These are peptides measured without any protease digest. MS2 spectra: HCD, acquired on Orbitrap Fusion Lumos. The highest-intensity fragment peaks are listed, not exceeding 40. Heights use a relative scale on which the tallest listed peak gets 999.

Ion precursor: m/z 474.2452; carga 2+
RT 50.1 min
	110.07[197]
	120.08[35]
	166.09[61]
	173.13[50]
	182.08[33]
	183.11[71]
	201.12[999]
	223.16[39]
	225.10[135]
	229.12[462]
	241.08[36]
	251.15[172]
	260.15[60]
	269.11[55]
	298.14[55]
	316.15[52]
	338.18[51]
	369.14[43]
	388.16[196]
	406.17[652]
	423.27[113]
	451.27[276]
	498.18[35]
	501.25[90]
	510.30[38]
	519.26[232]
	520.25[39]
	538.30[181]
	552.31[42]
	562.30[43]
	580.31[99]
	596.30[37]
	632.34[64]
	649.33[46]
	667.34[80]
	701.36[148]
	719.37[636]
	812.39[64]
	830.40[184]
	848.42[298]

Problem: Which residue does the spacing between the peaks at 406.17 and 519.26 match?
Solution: Spacing 113.09 -> leucine or isoleucine (L/I), residue mass 113.08.

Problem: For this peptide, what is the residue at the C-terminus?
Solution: Y (tyrosine).

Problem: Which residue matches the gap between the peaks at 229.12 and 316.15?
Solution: The observed gap, 87.03, agrees with the residue mass of serine (S), 87.03.

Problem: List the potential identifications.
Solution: VESIIHSY [0.99]

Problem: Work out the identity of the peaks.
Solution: y1 (182.08), y2 (269.11), y3 (406.17), y4 (519.26), y5 (632.34), y6 (719.37), y7 (848.42), b2 (229.12), b3 (316.15), y3-H2O (388.16), y4-H2O (501.25), y6-H2O (701.36), y7-H2O (830.40), b3-H2O (298.14), a2 (201.12), IH-CO internal (223.16), HS internal (225.10), IH internal (251.15), IHS internal (338.18), SIIH internal (451.27), H immonium (110.07)

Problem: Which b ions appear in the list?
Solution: b2 and b3.

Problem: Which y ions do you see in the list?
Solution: y1, y2, y3, y4, y5, y6 and y7.

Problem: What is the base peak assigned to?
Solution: That peak, m/z 201.12, is a2: the first 2 residues (VE), charge 1+, minus CO.

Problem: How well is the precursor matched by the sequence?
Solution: Taking 474.2453 as the calculated m/z, the error equals -0.2 ppm.